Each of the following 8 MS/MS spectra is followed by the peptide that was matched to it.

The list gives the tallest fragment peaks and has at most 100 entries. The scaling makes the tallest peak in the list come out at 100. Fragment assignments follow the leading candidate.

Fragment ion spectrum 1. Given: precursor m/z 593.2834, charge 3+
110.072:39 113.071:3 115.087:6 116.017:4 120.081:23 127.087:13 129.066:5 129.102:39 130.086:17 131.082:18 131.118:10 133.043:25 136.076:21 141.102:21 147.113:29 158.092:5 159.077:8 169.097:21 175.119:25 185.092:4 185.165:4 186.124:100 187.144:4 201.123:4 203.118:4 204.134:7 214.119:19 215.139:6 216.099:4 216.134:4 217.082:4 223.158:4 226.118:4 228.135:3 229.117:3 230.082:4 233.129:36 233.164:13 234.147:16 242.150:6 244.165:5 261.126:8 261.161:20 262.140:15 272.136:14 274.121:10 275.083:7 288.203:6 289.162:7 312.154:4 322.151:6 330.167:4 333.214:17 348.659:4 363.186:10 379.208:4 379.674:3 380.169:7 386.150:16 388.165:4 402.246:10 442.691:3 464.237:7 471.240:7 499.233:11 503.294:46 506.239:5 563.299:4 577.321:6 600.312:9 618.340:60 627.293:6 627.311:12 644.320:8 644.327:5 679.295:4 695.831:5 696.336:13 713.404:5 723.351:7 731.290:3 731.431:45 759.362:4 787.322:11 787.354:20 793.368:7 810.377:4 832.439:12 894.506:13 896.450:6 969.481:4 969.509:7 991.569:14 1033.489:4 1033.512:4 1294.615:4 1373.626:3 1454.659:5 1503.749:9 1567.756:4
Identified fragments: 175.119 = y1 +R; 289.162 = y2 +N; 402.246 = y3 +I; 503.294 = y4 +T; 386.150 = b3 +TM[Oxidation]H; 499.233 = b4 +I; 627.293 = b5 +Q; 787.322 = b6 +C[Carbamidomethyl]; 442.691 = b7++ +P; 158.092 = y1-NH3; 272.136 = y2-NH3; 600.312 = y5-H2O; 185.092 = b2-CH4SO; 322.151 = b3-CH4SO; 793.368 = b13-H2O++; 471.240 = a4; 312.154 = int(LDT-H2O); 330.167 = int(LDT); 379.208 = int(HIQ); 110.072 = imm H; 133.043 = imm C(cam); 136.076 = imm Y
Ranking:
#1 TM[Oxidation]HIQC[Carbamidomethyl]PYLDTINR: 0.99
Error: -0.2 ppm

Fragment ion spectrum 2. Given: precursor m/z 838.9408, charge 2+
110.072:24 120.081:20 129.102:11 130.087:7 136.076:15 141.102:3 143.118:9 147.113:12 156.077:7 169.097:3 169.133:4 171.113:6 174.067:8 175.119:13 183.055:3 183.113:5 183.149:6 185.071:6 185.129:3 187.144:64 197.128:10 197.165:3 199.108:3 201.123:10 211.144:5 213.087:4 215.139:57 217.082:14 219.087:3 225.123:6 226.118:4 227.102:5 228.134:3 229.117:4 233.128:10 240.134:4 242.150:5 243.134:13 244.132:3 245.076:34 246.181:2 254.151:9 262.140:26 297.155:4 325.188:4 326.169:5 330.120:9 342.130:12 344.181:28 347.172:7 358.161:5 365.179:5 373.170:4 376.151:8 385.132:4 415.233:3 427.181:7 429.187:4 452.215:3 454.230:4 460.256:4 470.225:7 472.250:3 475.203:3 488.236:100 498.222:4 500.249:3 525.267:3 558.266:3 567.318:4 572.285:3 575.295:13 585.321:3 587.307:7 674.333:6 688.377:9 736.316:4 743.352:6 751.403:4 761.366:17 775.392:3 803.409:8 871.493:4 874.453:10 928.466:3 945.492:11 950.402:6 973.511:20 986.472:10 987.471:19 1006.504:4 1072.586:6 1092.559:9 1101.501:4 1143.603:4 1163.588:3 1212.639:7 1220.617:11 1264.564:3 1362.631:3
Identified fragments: 147.113 = y1 +K; 262.140 = y2 +D; 488.236 = y4 +PE; 587.307 = y5 +V; 674.333 = y6 +S; 761.366 = y7 +S; 874.453 = y8 +I; 945.492 = y9 +A; 1092.559 = y10 +F; 1163.588 = y11 +A; 1220.617 = y12 +G; 215.139 = b2 +TL; 344.181 = b3 +E; 585.321 = b6 +LGA; 129.102 = y1-H2O; 130.087 = y1-NH3; 244.132 = y2-H2O; 373.170 = y3-H2O; 470.225 = y4-H2O; 743.352 = y7-H2O; 928.466 = y9-NH3; 197.128 = b2-H2O; 326.169 = b3-H2O; 567.318 = b6-H2O; 187.144 = a2; 143.118 = int(LG-CO); 171.113 = int(LG); 183.113 = int(IS-H2O); 185.129 = int(AI); 199.108 = int(PE-CO); 201.123 = int(IS); 217.082 = int(ED-CO); 225.123 = int(LE-H2O); 227.102 = int(PE); 242.150 = int(LGA); 243.134 = int(LE); 245.076 = int(ED); 342.130 = int(PED); 347.172 = int(GAFA); 120.081 = imm F
Ranking:
#1 TLELGAFAISSVPEDK: 0.99
Error: +0.1 ppm
Taxon: Spodoptera frugiperda

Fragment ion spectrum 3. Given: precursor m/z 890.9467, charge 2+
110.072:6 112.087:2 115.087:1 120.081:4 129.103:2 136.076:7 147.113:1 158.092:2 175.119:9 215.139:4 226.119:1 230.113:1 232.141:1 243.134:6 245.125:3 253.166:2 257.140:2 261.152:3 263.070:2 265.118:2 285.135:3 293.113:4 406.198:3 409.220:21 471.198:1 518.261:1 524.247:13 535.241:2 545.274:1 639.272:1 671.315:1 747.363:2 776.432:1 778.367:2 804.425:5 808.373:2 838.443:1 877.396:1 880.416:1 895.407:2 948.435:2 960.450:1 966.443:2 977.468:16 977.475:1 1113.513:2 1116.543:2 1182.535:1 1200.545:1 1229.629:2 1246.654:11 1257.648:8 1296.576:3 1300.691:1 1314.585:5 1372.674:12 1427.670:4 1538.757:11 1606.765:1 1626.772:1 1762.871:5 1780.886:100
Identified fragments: 175.119 = y1 +R; 409.220 = y3 +FS; 524.247 = y4 +D; 639.272 = y5 +D; 880.416 = y8 +GAL; 977.468 = y9 +P; 1246.654 = y11 +LR; 1538.757 = y13 +YE; 243.134 = b2 +LE; 406.198 = b3 +Y; 535.241 = b4 +E; 804.425 = b6 +LR; 1257.648 = b11; 1372.674 = b12 +D; 1606.765 = b14 +FS; 158.092 = y1-NH3; 245.125 = y2-NH3; 960.450 = y9-NH3; 1116.543 = y10-NH3; 1229.629 = y11-NH3; 215.139 = a2; 776.432 = a6; 1780.886 = parent; 226.119 = int(PGA); 265.118 = int(EY-CO); 293.113 = int(EY); 112.087 = imm R-NH3; 120.081 = imm F; 136.076 = imm Y
Ranking:
#1 LEYELRPGALDDFSR: 0.99
Error: -0.2 ppm

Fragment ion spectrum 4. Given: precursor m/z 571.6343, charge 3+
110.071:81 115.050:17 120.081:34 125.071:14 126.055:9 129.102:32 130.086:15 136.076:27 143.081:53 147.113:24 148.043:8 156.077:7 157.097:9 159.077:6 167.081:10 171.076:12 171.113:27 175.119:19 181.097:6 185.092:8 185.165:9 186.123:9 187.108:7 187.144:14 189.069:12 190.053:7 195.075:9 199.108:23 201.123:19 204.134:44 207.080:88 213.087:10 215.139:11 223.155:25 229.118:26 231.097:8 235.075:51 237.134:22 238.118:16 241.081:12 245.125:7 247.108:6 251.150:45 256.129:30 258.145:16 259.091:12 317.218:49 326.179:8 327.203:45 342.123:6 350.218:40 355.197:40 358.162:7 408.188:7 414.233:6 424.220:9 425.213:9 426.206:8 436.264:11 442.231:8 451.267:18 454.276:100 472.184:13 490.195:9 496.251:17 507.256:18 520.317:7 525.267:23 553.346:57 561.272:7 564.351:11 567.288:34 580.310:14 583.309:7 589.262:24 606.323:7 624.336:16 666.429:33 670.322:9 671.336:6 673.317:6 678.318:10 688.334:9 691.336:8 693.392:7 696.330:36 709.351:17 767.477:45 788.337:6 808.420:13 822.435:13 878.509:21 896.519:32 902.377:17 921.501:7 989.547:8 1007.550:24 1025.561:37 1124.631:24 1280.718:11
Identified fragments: 147.113 = y1 +K; 204.134 = y2 +G; 317.218 = y3 +I; 454.276 = y4 +H; 553.346 = y5 +V; 666.429 = y6 +L; 767.477 = y7 +T; 896.519 = y8 +E; 1025.561 = y9 +E; 1124.631 = y10 +V; 1280.718 = y12 +GV; 235.075 = b2 +M[Oxidation]S; 490.195 = b5 +PTG; 589.262 = b6 +V; 688.334 = b7 +V; 129.102 = y1-H2O; 130.086 = y1-NH3; 186.123 = y2-H2O; 187.108 = y2-NH3; 436.264 = y4-H2O; 878.509 = y8-H2O; 1007.550 = y9-H2O; 171.076 = b2-CH4SO; 472.184 = b5-H2O; 525.267 = b6-CH4SO; 624.336 = b7-CH4SO; 670.322 = b7-H2O; 207.080 = a2; 561.272 = a6; 157.097 = int(GV); 159.077 = int(TG); 167.081 = int(SP-H2O); 171.113 = int(IG); 181.097 = int(PT-H2O); 185.092 = int(SP); 187.144 = int(TL-CO); 199.108 = int(PT); 201.123 = int(VE-CO); 213.087 = int(ET-H2O); 215.139 = int(TL); 223.155 = int(HI-CO); 229.118 = int(VE); 231.097 = int(ET); 237.134 = int(VH); 238.118 = int(PTG-H2O); 241.081 = int(EE-H2O); 251.150 = int(HI); 256.129 = int(PTG); 258.145 = int(TGV); 259.091 = int(EE); 350.218 = int(LVH); 355.197 = int(PTGV); 358.162 = int(VEE); 451.267 = int(TLVH); 583.309 = int(PTGVVE); 110.071 = imm H
Ranking:
#1 M[Oxidation]SPTGVVEETLVHIGK: 0.99
Error: -0.2 ppm

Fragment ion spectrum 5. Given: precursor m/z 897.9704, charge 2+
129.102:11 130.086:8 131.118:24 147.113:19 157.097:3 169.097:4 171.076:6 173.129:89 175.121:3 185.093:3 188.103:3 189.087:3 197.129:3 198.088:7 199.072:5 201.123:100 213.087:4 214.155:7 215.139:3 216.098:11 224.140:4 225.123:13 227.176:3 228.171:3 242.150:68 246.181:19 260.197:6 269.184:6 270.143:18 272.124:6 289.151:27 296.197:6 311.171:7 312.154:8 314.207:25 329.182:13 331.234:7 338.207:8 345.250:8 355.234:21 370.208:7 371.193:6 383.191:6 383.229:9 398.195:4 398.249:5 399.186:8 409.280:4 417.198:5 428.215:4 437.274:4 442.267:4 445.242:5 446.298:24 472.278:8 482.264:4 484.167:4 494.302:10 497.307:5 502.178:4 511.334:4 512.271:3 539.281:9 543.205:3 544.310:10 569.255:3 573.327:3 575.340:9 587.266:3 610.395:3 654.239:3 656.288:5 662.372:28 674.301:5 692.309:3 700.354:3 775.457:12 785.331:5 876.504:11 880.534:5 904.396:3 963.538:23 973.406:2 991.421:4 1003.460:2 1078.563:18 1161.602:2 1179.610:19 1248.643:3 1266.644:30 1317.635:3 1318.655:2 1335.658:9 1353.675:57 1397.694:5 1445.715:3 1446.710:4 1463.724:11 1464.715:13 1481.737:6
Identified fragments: 147.113 = y1 +K; 246.181 = y2 +V; 345.250 = y3 +V; 446.298 = y4 +T; 575.340 = y5 +E; 662.372 = y6 +S; 775.457 = y7 +L; 876.504 = y8 +T; 963.538 = y9 +S; 1078.563 = y10 +D; 1179.610 = y11 +T; 1266.644 = y12 +S; 1353.675 = y13 +S; 1481.737 = y14 +Q; 201.123 = b2 +SI; 314.207 = b3 +L; 442.267 = b4 +Q; 129.102 = y1-H2O; 130.086 = y1-NH3; 228.171 = y2-H2O; 1161.602 = y11-H2O; 1248.643 = y12-H2O; 1335.658 = y13-H2O; 1463.724 = y14-H2O; 1464.715 = y14-NH3; 296.197 = b3-H2O; 512.271 = b5-NH3; 700.354 = b7-NH3; 1003.460 = b10-NH3; 173.129 = a2; 171.076 = int(ST-H2O); 188.103 = int(QS-CO); 189.087 = int(ST); 197.129 = int(TL-H2O); 198.088 = int(QS-H2O); 214.155 = int(LQ-CO); 215.139 = int(TL); 216.098 = int(QS); 227.176 = int(IL); 242.150 = int(LQ); 311.171 = int(LQS-H2O); 329.182 = int(LQS); 355.234 = int(ILQ); 417.198 = int(DSTL)
Ranking:
#1 SILQSSTDSTLSETVVK: 0.99
Error: +0.2 ppm

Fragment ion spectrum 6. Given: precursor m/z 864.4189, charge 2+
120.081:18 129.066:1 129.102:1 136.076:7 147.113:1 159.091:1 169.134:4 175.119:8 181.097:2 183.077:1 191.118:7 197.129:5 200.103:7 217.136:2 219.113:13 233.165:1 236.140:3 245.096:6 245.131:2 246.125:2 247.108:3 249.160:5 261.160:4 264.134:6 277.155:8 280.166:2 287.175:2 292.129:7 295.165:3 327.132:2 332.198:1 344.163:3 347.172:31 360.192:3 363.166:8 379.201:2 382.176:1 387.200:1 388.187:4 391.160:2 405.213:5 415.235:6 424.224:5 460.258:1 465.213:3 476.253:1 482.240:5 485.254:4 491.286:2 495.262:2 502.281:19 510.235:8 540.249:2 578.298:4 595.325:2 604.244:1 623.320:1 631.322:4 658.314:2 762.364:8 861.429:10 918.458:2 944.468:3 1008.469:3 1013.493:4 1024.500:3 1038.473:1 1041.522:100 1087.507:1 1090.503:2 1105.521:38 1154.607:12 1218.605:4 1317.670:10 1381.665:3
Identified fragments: 175.119 = y1 +R; 502.281 = y4 +PVM; 631.322 = y5 +E; 762.364 = y6 +M; 861.429 = y7 +V; 1008.469 = y8 +M[Oxidation]; 1105.521 = y9 +P; 1218.605 = y10 +L; 1381.665 = y11 +Y; 219.113 = b2 +FA; 347.172 = b3 +Q; 510.235 = b4 +Y; 623.320 = b5 +L; 485.254 = y4-NH3; 944.468 = y8-CH4SO; 1041.522 = y9-CH4SO; 1087.507 = y9-H2O; 1154.607 = y10-CH4SO; 1317.670 = y11-CH4SO; 191.118 = a2; 482.240 = a4; 595.325 = a5; 344.163 = int(PM[Oxidation]V); 363.166 = int(AQY); 405.213 = int(QYL); 476.253 = int(AQYL); 604.244 = int(PM[Oxidation]VME); 120.081 = imm F; 136.076 = imm Y
Ranking:
#1 FAQYLPM[Oxidation]VMEPVMR: 0.99
Error: -0.7 ppm

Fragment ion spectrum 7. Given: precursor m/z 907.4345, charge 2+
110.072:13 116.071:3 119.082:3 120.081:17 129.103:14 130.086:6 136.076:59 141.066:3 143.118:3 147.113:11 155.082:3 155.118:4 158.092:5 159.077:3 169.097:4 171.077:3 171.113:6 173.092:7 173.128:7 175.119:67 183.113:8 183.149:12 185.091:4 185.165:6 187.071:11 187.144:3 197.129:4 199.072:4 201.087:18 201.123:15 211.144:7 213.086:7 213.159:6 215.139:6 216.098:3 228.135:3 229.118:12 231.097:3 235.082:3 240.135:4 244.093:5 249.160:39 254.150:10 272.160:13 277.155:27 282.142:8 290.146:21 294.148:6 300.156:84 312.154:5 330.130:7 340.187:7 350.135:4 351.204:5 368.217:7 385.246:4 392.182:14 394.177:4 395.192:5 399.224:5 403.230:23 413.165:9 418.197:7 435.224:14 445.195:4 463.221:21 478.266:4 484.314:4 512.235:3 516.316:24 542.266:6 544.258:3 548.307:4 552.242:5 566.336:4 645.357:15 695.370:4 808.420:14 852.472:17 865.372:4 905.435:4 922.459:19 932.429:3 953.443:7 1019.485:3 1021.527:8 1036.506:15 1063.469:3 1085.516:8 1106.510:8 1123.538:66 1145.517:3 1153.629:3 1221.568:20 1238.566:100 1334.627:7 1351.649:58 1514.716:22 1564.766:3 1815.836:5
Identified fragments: 175.119 = y1 +R; 290.146 = y2 +D; 403.230 = y3 +I; 516.316 = y4 +I; 645.357 = y5 +E; 808.420 = y6 +Y; 922.459 = y7 +N; 1036.506 = y8 +N; 1123.538 = y9 +S; 1238.566 = y10 +D; 1351.649 = y11 +L; 1514.716 = y12 +Y; 187.071 = b2 +AD; 300.156 = b3 +I; 463.221 = b4 +Y; 158.092 = y1-NH3; 905.435 = y7-NH3; 1019.485 = y8-NH3; 1106.510 = y9-NH3; 1334.627 = y11-NH3; 282.142 = b3-H2O; 159.077 = a2; 272.160 = a3; 435.224 = a4; 201.123 = int(DI-CO); 229.118 = int(DI); 249.160 = int(IY-CO); 277.155 = int(IY); 392.182 = int(DIY); 136.076 = imm Y
Ranking:
#1 ADIYLDSNNYEIIDR: 0.99
Error: +0.8 ppm

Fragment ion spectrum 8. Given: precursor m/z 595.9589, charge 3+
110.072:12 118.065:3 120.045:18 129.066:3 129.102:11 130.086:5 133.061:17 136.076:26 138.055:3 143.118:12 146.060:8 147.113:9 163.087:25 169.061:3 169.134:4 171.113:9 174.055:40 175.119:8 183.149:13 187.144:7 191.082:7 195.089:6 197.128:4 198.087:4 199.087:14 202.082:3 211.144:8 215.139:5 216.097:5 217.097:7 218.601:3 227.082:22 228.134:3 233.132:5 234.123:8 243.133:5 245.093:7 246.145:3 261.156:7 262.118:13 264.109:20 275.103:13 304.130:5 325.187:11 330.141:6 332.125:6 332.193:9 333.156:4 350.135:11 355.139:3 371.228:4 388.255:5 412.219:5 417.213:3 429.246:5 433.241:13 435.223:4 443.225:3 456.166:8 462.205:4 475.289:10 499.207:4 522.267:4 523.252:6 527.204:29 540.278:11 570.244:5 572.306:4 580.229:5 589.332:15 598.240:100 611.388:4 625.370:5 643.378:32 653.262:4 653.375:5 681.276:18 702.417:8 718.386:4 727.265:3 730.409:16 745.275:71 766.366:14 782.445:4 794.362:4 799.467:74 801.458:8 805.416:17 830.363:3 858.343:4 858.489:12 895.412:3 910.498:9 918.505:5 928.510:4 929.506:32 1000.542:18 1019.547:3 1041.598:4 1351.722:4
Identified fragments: 147.113 = y1 +K; 388.255 = y3 +QL; 475.289 = y4 +S; 589.332 = y5 +N; 702.417 = y6 +L; 799.467 = y7 +P; 928.510 = y8 +E; 1041.598 = y9 +I; 195.089 = b2 +HG; 456.166 = b4 +TC[Carbamidomethyl]; 527.204 = b5 +A; 264.109 = b5++; 598.240 = b6 +A; 745.275 = b7 +M[Oxidation]; 129.102 = y1-H2O; 130.086 = y1-NH3; 371.228 = y3-NH3; 572.306 = y5-NH3; 782.445 = y7-NH3; 910.498 = y8-H2O; 580.229 = b6-H2O; 681.276 = b7-CH4SO; 727.265 = b7-H2O; 794.362 = b8-CH4SO; 499.207 = a5; 570.244 = a6; 325.187 = int(PLN); 330.141 = int(NSQ); 412.219 = int(PLNS); 443.225 = int(LNSQ); 540.278 = int(PLNSQ); 110.072 = imm H
Ranking:
#1 HGTC[Carbamidomethyl]AAM[Oxidation]IEPLNSQLK: 0.99
Error: -0.0 ppm

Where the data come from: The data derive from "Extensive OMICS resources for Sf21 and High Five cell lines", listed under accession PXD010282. Species in the dataset: Spodoptera frugiperda and Trichoplusia ni. Digestion of the proteins employed trypsin. The peak lists were processed by MaxQuant, which moves fragments of known charge to their 1+ m/z.